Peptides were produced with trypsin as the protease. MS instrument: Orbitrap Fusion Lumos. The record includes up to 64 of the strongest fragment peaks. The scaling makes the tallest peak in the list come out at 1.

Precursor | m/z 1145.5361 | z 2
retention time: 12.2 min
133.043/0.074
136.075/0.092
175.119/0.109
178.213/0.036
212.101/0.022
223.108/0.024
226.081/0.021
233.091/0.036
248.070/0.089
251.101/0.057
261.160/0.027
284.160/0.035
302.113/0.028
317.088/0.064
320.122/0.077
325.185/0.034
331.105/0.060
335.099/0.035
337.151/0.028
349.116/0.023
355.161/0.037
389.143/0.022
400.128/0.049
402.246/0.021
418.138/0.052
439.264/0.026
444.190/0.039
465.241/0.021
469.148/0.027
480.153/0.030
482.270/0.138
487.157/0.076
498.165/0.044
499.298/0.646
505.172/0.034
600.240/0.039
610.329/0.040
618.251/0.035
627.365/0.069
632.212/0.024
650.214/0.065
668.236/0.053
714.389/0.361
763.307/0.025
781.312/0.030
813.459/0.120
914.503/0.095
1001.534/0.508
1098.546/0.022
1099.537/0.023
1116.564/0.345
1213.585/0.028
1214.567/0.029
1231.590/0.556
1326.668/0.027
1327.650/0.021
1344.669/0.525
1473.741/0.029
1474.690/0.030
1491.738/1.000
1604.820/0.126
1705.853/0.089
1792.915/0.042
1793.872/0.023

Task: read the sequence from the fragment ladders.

Taking the precursor at m/z 1145.5361 with its charge of 2+, we get a neutral mass of 2289.058 Da.

For the y series, read from the C-terminus and start from water plus a proton (19.018):
y1 175.119: +156.101 = R
y3 402.246: +227.127 = possibly A + R, or L/I + N, or Q + V (order not shown)
y4 499.298: +97.052 = P
y5 627.365: +128.067 = Q
y6 714.389: +87.024 = S
y7 813.459: +99.070 = V
y8 914.503: +101.044 = T
y9 1001.534: +87.031 = S
y10 1116.564: +115.030 = D
y11 1231.590: +115.026 = D
y12 1344.669: +113.079 = L/I
y13 1491.738: +147.069 = F
y14 1604.820: +113.082 = L/I
y15 1705.853: +101.033 = T
Difference between MH+ and the last y ion: 584.21 = an unresolved gap

Starting from a proton (1.007), the b series reads from the N-terminus:
b2 251.101: +250.094 = possibly S + Y (order not shown)
b4 498.165: +247.064 = possibly C(+57.02) + S (order not shown)

The complement of y 1705.853 lies 87.05 from b 498.165: S

These steps get as far as {250.094}{247.064}STLFLDDSTVSQP{227.127}R, leaving the gaps open. Read L as L or I.

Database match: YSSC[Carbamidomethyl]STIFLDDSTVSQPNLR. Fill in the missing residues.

250.094: YS, 250.095 by calculation
247.064: SC[Carbamidomethyl], 247.063 by calculation
227.127: NL, 227.127 by calculation
Peptide mass: 2289.058 Da (calculated).

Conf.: very strong
Fragment annotation:
133.043,Imm-C(cam)
136.075,Imm-Y
175.119,y1+
212.101,internal PN
223.108,a2+
233.091,b2-H2O+
248.070,internal SC[Carbamidomethyl]
251.101,b2+
261.160,internal IF
320.122,b3-H2O+
325.185,internal PNL
331.105,internal C[Carbamidomethyl]ST-H2O
335.099,internal SSC[Carbamidomethyl]
349.116,internal C[Carbamidomethyl]ST
402.246,y3+
480.153,b4-H2O+
482.270,y4-NH3+
498.165,b4+
499.298,y4+
610.329,y5-NH3+
627.365,y5+
668.236,b6-H2O+
714.389,y6+
781.312,b7-H2O+
813.459,y7+
914.503,y8+
1001.534,y9+
1098.546,y10-H2O+
1099.537,y10-NH3+
1116.564,y10+
1213.585,y11-H2O+
1214.567,y11-NH3+
1231.590,y11+
1326.668,y12-H2O+
1327.650,y12-NH3+
1344.669,y12+
1473.741,y13-H2O+
1491.738,y13+
1604.820,y14+
1705.853,y15+
1792.915,y16+